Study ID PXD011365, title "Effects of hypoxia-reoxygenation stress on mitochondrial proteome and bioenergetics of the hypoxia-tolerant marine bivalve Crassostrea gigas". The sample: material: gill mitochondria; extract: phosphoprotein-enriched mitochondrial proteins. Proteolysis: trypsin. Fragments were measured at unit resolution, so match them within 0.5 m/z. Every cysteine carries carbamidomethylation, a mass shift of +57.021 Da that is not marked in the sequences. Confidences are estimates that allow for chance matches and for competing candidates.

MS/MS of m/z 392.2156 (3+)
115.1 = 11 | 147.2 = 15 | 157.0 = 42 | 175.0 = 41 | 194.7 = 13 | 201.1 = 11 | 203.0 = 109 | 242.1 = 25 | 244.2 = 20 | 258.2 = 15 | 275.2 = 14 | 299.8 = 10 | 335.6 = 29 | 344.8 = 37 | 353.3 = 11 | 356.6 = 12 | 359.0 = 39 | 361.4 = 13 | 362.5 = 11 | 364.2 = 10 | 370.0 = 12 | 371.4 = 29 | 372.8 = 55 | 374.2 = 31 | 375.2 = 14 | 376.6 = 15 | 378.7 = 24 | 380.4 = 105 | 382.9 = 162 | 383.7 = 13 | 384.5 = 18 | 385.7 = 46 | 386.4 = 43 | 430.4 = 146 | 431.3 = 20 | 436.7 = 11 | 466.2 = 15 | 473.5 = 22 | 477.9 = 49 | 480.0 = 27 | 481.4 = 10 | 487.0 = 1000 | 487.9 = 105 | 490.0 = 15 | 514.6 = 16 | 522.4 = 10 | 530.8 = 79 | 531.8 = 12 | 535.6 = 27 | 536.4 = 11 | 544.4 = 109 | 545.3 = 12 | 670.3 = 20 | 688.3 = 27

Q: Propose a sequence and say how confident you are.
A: SDLDKEVLQK (confidence 99%)

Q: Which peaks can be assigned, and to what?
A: 487.0 y8++, 430.4 y7++, 203.0 b2, 544.4 y9++, 372.8 y6++, 175.0 a2, 344.8 b6++, 688.3 b6, 244.2 y4++

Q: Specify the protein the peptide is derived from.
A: DnaJ-like protein subfamily C member 30 (CGI_10000691, K1QH24), residues 118 to 127 (other genes whose proteins hold it: 3).